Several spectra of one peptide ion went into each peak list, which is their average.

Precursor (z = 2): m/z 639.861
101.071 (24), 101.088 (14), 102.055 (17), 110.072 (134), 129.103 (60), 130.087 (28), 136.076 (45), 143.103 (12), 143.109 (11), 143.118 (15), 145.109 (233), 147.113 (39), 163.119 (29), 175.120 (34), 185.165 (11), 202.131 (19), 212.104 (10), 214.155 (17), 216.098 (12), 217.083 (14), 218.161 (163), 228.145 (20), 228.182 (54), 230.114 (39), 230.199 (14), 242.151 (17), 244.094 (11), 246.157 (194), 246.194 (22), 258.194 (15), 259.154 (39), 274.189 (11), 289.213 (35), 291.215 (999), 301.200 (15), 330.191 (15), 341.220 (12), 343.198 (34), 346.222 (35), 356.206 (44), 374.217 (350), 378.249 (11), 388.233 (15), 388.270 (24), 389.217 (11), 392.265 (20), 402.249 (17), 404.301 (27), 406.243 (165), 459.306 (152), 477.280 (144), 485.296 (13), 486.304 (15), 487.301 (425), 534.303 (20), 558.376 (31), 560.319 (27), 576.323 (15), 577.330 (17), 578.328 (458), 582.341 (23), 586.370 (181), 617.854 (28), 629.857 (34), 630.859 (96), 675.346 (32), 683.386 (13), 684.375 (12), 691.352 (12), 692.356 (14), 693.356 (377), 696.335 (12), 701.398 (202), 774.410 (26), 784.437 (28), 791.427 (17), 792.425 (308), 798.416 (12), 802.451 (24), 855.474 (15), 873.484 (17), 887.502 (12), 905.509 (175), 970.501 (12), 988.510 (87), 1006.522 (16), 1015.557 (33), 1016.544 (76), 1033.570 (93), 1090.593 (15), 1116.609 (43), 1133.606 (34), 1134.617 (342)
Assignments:
y1 291.215
y2 406.243
y3 477.280
y4 578.328
y5 693.356
y6 792.425
y7 905.509
y8 1033.570
b1 246.157
b2 374.217
b3 487.301
b4 586.370
b5 701.398
b6 802.451
b7 873.484
b8 988.510
y1-NH3 274.189
y2-H2O 388.233
y2-NH3 389.217
y4-H2O 560.319
y5-H2O 675.346
y6-H2O 774.410
y7-H2O 887.502
y8-H2O 1015.557
y8-NH3 1016.544
b2-H2O 356.206
b5-H2O 683.386
b5-NH3 684.375
b6-H2O 784.437
b7-H2O 855.474
b8-H2O 970.501
a1 218.161
a2 346.222
a3 459.306
a4 558.376
precursor-H2O(2+) 630.859
internal QL-CO 214.155
internal DT 217.083
internal QL 242.151
internal QLV 341.220
Q immonium 101.071
whole tag 145.109
Assignment: [+144.1021]-TQLVDTADK[+144.1021]
Conf.: 99%
Mods: an iTRAQ 4-plex tag on the N-terminus and an iTRAQ 4-plex tag on K9; Elemental formula: C49[13C]6H95N13[15N]2O19; Explained intensity: 77%; Stretches of unproven order: none

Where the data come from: Sample from Plasmodium falciparum. Fragmented by HCD.